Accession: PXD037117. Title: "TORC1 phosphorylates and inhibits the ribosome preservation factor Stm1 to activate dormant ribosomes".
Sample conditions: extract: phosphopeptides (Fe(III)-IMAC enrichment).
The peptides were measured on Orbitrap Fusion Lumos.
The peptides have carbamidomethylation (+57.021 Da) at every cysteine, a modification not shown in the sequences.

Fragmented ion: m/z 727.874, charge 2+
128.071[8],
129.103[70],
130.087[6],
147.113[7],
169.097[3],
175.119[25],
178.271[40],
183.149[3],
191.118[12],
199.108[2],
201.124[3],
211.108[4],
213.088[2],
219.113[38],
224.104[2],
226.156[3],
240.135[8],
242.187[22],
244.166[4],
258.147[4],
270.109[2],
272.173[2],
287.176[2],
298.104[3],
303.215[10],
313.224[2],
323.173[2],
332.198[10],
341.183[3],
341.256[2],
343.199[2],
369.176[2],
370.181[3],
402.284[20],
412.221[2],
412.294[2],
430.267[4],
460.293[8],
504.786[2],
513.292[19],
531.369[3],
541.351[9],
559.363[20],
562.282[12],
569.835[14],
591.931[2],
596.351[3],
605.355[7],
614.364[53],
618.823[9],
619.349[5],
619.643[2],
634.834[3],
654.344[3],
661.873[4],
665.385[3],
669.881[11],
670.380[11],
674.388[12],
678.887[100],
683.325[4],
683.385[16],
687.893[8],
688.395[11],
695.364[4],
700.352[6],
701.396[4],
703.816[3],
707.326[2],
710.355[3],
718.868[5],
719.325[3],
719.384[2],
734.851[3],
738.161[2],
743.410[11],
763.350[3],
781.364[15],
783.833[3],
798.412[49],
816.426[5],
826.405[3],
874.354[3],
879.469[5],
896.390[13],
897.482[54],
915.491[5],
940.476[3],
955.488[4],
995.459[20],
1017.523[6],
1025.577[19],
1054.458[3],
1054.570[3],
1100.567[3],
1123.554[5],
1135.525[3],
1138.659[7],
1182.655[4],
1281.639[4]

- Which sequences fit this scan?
  FALKVDS[Phospho]PDVKR, probability 99%

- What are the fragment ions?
  precursor-H3PO4 2+ = 678.887 | y8-H3PO4 = 897.482 | y5 = 614.364 | y7-H3PO4 = 798.412 | b2 = 219.113 | y1 = 175.119 | int LK = 242.187 | y3 = 402.284 | y8 = 995.459 | b5 = 559.363 | y9-H3PO4 2+ = 513.292 | y9-H3PO4 = 1025.577 | y6-H3PO4 = 683.385 | y6 = 781.364 | y10-H3PO4 2+ = 569.835 | y7 = 896.390 | b6 = 674.388 | a2 = 191.118 | y9 2+ = 562.282 | b7-H3PO4 = 743.410 | y2 = 303.215 | b3 = 332.198 | b5-H2O = 541.351 | y10 2+ = 618.823 | b4 = 460.293 | y11-H3PO4 2+ = 605.355 | y10-H3PO4 = 1138.659 | precursor-H2O 2+ = 718.868 | y9 = 1123.554 | b9-H3PO4 = 955.488 | b11-H3PO4 = 1182.655 | y6-H2O = 763.350 | y5-H2O = 596.351 | y11 2+ = 654.344 | a5 = 531.369 | int KVD = 343.199 | int ALKV = 412.294 | int PD = 213.088 | int ALK = 313.224 | int LKV = 341.256

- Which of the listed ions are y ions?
  y1, y2, y3, y5, y6, y7, y8, y9, y10 and y11.

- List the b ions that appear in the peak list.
  b2, b3, b4, b5 and b6.

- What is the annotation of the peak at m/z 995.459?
  That's y8 at m/z 995.459, in other words the last 8 residues (VDSPDVKR), charge 1+.

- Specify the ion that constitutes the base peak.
  The ion precursor-H3PO4 2+ gives the peak at m/z 678.887; it corresponds to the whole peptide after loss of phosphoric acid.